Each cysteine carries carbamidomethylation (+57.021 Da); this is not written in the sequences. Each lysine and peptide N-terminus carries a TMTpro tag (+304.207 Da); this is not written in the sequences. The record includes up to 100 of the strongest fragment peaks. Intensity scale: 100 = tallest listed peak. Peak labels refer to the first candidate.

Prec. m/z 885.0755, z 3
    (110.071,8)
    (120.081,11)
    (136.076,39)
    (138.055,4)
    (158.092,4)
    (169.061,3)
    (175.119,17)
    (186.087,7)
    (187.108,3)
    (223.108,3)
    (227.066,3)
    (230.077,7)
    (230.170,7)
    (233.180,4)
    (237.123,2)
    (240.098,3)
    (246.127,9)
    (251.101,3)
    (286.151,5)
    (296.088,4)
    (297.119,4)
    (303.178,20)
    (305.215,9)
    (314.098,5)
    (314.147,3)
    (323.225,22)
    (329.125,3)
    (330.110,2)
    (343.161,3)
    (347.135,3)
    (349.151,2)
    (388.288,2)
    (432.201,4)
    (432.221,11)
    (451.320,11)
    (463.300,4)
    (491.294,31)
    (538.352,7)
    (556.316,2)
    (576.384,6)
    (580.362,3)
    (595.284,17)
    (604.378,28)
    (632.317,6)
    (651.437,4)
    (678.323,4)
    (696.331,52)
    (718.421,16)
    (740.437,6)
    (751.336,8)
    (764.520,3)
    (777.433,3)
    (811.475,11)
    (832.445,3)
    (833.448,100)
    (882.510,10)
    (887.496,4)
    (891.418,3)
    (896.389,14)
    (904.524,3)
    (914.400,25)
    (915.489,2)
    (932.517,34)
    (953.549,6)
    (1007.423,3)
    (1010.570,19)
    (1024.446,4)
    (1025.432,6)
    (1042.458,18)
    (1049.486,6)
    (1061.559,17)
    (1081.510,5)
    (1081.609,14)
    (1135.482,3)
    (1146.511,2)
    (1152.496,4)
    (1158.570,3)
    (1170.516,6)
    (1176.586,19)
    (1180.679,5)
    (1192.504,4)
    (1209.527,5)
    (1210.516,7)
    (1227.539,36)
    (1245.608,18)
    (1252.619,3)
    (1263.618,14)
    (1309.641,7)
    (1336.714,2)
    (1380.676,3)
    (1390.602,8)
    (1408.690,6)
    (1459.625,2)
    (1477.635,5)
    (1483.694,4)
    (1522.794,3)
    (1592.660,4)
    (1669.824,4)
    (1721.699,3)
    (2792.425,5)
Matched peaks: 175.119 -> y1 +R | 303.178 -> y2 +Q | 432.221 -> y3 +E | 595.284 -> y4 +Y | 696.331 -> y5 +T | 914.400 -> y6 +W[+31.9898] | 1042.458 -> y7 +Q | 1170.516 -> y8 +Q | 1227.539 -> y9 +G | 1390.602 -> y10 +Y | 1477.635 -> y11 +S | 1592.660 -> y12 +D | 1721.699 -> y13 +E | 1025.432 -> y16++ +NDV | 491.294 -> b1 +W | 604.378 -> b2 +I | 718.421 -> b3 +N | 833.448 -> b4 +D | 932.517 -> b5 +V | 1061.559 -> b6 +E | 1176.586 -> b7 +D | 1263.618 -> b8 +S | 1483.694 -> b10 +YG | 158.092 -> y1-NH3 | 286.151 -> y2-NH3 | 678.323 -> y5-H2O | 896.389 -> y6-H2O | 1024.446 -> y7-H2O | 1209.527 -> y9-H2O | 1210.516 -> y9-NH3 | 1459.625 -> y11-H2O | 915.489 -> b5-NH3 | 1158.570 -> b7-H2O | 1245.608 -> b8-H2O | 463.300 -> a1 | 576.384 -> a2 | 904.524 -> a5 | 186.087 -> int. GQ | 223.108 -> int. SY-CO | 230.077 -> int. ND | 251.101 -> int. SY | 314.147 -> int. GQQ | 343.161 -> int. IND | 347.135 -> int. QW[+31.9898] | 349.151 -> int. YGQ | 136.076 -> imm Y | 305.215 -> whole tag
Best hit: WINDVEDSYGQQW[+31.9898]TYEQR (fairly high)
Chemical formula: C111[13C]7H166N28[15N]2O40
Precursor mass error: -0.2 ppm
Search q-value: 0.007
Organism: Rattus norvegicus

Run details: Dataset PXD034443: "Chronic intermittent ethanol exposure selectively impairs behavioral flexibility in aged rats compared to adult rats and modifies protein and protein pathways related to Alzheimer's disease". The specimen is from Rattus norvegicus. Sample conditions: material: hippocampus; time: young adult (8 weeks old at start); tmt mix: ethanol gavage and water gavage rats; fraction: 17. Protein digestion was performed with trypsin. Instrument | Q Exactive HF.